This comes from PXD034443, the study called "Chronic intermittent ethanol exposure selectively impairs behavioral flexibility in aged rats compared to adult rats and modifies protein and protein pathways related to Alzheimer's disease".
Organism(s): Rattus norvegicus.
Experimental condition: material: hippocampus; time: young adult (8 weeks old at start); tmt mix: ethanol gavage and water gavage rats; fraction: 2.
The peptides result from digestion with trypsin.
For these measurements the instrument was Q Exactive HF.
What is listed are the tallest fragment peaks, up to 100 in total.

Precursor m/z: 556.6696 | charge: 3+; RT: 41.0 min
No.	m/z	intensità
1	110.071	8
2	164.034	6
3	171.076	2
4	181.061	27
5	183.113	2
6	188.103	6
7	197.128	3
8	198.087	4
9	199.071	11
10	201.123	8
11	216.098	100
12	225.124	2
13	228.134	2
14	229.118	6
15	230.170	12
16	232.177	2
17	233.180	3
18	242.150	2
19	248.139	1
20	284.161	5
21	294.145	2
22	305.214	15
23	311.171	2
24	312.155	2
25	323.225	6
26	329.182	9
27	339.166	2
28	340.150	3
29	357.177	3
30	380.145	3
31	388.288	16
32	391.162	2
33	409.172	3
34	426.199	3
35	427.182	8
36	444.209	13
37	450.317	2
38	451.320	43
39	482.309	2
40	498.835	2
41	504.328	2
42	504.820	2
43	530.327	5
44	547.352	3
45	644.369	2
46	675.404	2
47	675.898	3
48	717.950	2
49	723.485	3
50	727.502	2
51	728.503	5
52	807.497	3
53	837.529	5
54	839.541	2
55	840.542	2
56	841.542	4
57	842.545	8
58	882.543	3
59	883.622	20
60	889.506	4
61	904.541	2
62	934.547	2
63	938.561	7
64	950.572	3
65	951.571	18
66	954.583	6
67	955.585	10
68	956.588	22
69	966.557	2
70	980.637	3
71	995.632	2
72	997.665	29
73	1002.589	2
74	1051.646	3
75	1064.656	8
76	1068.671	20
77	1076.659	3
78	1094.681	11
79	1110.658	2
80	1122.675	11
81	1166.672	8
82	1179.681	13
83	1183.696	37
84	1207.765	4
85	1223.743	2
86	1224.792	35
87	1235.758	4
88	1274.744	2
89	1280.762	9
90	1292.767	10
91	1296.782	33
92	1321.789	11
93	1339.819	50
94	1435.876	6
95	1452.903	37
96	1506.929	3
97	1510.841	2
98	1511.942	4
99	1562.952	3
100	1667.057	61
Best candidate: SQLDINNK[TMTpro]K[TMTpro]
Assignment confidence: secure, 99%
Modifications: a TMTpro tag on K8 and a TMTpro tag on K9 | Chemical formula: C60[13C]14H128N16[15N]4O22 | Precursor error: +0.4 ppm | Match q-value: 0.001 | From protein: Dynamin-1-like protein (Dnm1l, O35303) | Residues: 261-269 | Neutral mass: 1666.987 Da | Residues whose order the peaks leave open: S1-Q2, I5-N6
Explained peaks: a2 = 188.103, b2-H2O = 198.087, b2-NH3 = 199.071, internal LD-CO = 201.123, b2 = 216.098, internal IN = 228.134, internal LD = 229.118, internal QL = 242.150, intact tag = 305.214, b3-H2O = 311.171, b3-NH3 = 312.155, b3 = 329.182, internal QLD = 357.177, b4-H2O = 426.199, b4-NH3 = 427.182, b4 = 444.209, y1 = 451.320, internal NK[TMTpro] = 547.352, y7-H2O^2+ = 717.950, y2 = 883.622, y3-NH3 = 980.637, y3 = 997.665, y4-NH3 = 1094.681, y5-NH3 = 1207.765, y5 = 1224.792, y6 = 1339.819, y7-NH3 = 1435.876, y7 = 1452.903, y8-H2O = 1562.952